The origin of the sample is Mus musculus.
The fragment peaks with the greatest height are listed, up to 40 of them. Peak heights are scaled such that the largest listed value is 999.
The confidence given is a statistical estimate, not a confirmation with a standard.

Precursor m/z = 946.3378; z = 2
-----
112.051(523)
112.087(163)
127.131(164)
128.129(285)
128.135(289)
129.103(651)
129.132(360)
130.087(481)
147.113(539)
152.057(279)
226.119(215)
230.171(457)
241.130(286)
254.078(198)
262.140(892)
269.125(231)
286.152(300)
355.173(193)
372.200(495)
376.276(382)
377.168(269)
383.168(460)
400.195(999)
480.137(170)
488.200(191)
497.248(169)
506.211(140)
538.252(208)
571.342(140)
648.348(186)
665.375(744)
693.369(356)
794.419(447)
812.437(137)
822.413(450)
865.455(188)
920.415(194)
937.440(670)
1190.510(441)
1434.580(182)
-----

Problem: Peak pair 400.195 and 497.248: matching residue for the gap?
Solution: The spacing of 97.053 matches proline (P), whose residue mass is 97.053.

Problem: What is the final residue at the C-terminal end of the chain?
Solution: Residue: lysine (K).

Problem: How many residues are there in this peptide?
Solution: 15 residues.

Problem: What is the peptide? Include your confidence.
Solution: RENPPVEDS(ph)S(ph)DEDDK
How sure: confident, 99%
Close rivals: none in contention

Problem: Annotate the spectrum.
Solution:
| m/z | ion |
|---|---|
| 400.20 | b3 |
| 262.14 | y2 |
| 665.38 | a6 |
| 937.44 | b8 |
| 129.10 | y1-18 |
| 147.11 | y1 |
| 372.20 | a3 |
| 130.09 | y1-17 |
| 383.17 | b3-17 |
| 822.41 | b7 |
| 794.42 | a7 |
| 693.37 | b6 |
| 286.15 | b2 |
| 377.17 | y3 |
| 269.13 | b2-17 |
| 538.25 | PPVED internal |
| 920.42 | b8-17 |
| 488.20 | y4-18 |
| 497.25 | b4 |
| 112.09 | R-17 immonium |
| 506.21 | y4 |